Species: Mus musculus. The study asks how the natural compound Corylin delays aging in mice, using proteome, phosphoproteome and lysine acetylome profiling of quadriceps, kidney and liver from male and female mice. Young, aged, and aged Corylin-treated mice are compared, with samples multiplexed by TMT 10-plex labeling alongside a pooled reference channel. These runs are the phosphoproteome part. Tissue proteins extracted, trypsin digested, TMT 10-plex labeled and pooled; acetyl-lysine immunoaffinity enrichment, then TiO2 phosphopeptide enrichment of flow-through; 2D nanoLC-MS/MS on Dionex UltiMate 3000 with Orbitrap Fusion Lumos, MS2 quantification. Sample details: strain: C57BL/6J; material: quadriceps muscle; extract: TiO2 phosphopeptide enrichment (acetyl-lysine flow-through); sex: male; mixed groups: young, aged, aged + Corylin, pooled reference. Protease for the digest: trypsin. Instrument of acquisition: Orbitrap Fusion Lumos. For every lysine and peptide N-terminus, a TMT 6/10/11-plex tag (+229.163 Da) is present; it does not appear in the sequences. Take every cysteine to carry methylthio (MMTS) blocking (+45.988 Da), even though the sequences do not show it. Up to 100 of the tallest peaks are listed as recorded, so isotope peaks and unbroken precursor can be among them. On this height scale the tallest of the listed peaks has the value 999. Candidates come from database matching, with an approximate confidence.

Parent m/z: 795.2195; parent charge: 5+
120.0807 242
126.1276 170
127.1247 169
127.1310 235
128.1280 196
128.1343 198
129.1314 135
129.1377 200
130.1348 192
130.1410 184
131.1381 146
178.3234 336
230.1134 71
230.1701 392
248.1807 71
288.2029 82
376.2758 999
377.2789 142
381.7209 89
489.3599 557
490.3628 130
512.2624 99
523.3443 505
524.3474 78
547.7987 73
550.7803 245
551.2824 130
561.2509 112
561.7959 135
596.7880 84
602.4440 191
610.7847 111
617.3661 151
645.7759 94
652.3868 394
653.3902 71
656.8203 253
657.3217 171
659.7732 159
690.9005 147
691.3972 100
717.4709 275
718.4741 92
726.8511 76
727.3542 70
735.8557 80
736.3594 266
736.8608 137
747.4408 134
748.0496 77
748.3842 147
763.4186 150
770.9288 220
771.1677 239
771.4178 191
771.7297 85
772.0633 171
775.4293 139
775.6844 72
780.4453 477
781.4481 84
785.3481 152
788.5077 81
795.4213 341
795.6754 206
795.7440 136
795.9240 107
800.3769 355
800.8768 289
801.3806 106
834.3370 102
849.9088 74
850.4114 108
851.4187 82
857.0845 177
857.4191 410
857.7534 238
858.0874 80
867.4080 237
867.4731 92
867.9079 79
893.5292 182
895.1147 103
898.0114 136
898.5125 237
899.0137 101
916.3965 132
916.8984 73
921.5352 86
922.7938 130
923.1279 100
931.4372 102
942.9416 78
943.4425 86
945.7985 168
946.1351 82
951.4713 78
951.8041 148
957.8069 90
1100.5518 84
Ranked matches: no peptide assigned
Measured neutral mass: 3971.061 Da